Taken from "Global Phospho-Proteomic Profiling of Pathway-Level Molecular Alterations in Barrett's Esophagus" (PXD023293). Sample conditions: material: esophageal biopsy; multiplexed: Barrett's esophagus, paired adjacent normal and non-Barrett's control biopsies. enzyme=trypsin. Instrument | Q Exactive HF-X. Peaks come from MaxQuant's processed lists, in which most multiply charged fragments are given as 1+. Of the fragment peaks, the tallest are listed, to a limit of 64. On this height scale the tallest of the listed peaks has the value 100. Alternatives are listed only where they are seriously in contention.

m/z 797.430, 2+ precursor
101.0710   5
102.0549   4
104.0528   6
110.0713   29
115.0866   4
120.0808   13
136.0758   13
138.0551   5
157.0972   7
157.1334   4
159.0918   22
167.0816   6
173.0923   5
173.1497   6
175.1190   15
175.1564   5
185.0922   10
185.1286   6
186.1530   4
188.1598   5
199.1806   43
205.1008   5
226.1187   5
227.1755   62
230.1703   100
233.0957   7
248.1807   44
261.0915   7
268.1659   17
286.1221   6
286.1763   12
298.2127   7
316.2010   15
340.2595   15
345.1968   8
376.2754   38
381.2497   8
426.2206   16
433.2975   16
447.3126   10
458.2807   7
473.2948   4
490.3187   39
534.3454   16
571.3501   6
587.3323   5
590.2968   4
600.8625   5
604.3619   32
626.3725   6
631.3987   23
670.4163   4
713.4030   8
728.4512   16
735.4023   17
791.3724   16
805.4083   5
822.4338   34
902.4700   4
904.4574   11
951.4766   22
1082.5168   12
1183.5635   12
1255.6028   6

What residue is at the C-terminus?
Lysine (K)

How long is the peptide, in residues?
13 residues.

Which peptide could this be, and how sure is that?
  LLLATMESMNGGK[TMT6plex] [very strong]

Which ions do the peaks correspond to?
102.0549 [imm(E)]; 104.0528 [imm(M)]; 199.1806 [a(2)]; 227.1755 [b(2)]; 230.1703 [intact tag]; 268.1659 [internal LAT-H2O]; 286.1763 [internal LAT]; 298.2127 [internal LLA]; 340.2595 [b(3)]; 376.2754 [y(1)]; 433.2975 [y(2)]; 473.2948 [y(3)-NH3]; 490.3187 [y(3)]; 587.3323 [y(4)-NH3]; 604.3619 [y(4)]; 735.4023 [y(5)]; 805.4083 [y(6)-NH3]; 822.4338 [y(6)]; 951.4766 [y(7)]; 1082.5168 [y(8)]; 1183.5635 [y(9)]

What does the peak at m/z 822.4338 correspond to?
Ion y(6) is the peak at m/z 822.4338: the last 6 residues (SMNGGK), charge 1+.

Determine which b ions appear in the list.
b2 and b3.

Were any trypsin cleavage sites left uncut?
No, none.